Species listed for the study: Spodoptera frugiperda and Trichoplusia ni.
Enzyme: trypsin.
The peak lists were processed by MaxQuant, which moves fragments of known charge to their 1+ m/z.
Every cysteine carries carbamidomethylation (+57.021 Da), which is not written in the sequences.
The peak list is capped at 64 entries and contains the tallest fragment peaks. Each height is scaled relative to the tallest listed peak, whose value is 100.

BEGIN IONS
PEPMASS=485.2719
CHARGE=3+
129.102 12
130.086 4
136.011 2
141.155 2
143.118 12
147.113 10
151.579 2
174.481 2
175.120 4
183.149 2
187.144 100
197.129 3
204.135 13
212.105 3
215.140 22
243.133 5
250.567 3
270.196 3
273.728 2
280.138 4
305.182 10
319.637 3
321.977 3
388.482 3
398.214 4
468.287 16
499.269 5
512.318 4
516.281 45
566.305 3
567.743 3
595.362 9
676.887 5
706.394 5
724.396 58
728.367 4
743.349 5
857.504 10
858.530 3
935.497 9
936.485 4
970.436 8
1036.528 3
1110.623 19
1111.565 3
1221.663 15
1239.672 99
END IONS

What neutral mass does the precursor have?
1452.794 Da; that is (m/z − 1.00728) times 3.

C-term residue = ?
Lysine, K.

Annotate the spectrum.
{"187.144": "a2", "1239.672": "y11", "516.281": "y5", "215.140": "b2", "1110.623": "y10", "1221.663": "y11-H2O", "204.135": "y2", "129.102": "y1-H2O", "305.182": "y3", "147.113": "y1", "499.269": "y9++", "243.133": "int LE", "676.887": "y12++", "728.367": "y7", "130.086": "y1-NH3", "512.318": "int ELLR", "566.305": "b10-H2O++", "197.129": "b2-H2O", "212.105": "int PN"}

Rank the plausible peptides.
TLELLRPDPNTGK
Probability correct: 0.99

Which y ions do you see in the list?
y1, y2, y3, y5, y7, y9, y10, y11 and y12.

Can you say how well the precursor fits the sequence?
The mass error is +0.2 ppm, as the calculated m/z is 485.2718.